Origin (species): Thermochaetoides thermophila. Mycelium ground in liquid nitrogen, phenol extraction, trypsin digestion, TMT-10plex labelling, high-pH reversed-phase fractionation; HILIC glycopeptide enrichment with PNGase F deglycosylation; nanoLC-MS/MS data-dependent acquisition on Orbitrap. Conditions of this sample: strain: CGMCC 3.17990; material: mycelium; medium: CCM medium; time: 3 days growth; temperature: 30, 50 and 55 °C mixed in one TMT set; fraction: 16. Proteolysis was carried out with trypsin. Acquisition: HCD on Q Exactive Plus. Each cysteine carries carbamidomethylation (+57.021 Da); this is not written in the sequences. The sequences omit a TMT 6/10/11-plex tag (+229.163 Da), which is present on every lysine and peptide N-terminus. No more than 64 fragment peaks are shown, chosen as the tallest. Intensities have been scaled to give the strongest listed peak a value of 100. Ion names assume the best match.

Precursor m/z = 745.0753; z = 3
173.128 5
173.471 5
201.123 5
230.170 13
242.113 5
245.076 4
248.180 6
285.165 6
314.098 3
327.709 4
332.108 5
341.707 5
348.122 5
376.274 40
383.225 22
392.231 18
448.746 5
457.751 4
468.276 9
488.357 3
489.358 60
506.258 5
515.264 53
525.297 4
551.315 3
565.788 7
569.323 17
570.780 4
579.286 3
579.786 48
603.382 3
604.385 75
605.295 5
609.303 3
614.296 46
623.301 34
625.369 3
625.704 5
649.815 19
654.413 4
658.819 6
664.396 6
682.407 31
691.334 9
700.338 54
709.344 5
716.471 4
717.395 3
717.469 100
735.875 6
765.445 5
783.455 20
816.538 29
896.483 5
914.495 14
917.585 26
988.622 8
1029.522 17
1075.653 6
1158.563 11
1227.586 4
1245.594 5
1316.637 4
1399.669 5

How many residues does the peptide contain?
Length: 16 residues.

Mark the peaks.
  376.27 y1 +K
  489.36 y2 +L
  604.39 y3 +D
  717.47 y4 +L
  816.54 y5 +V
  917.59 y6 +T
  988.62 y7 +A
  1075.65 y8 +S
  468.28 b2 +TH
  569.32 b3 +T
  285.17 b3^2
  682.41 b4 +I
  341.71 b4^2
  783.46 b5 +T
  392.23 b5^2
  914.50 b6 +M
  457.75 b6^2
  1029.52 b7 +D
  515.26 b7^2
  1158.56 b8 +E
  579.79 b8^2
  1245.59 b9 +S
  623.30 b9^2
  1316.64 b10 +A
  658.82 b10^2
  709.34 b11^2 +T
  551.32 b3-H2O
  664.40 b4-H2O
  765.45 b5-H2O
  383.23 b5-H2O^2
  896.48 b6-H2O
  448.75 b6-H2O^2
  506.26 b7-H2O^2
  570.78 b8-H2O^2
  1227.59 b9-H2O
  614.30 b9-H2O^2
  649.82 b10-H2O^2
  1399.67 b11-H2O
  700.34 b11-H2O^2
  654.41 a4
  173.13 int. TV-CO
  201.12 int. TV
  245.08 int. DE
  314.10 int. DES-H2O
  332.11 int. DES
  348.12 int. TMD
  230.17 tag ion

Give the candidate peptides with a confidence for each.
THTITMDESATVLDLK (99%)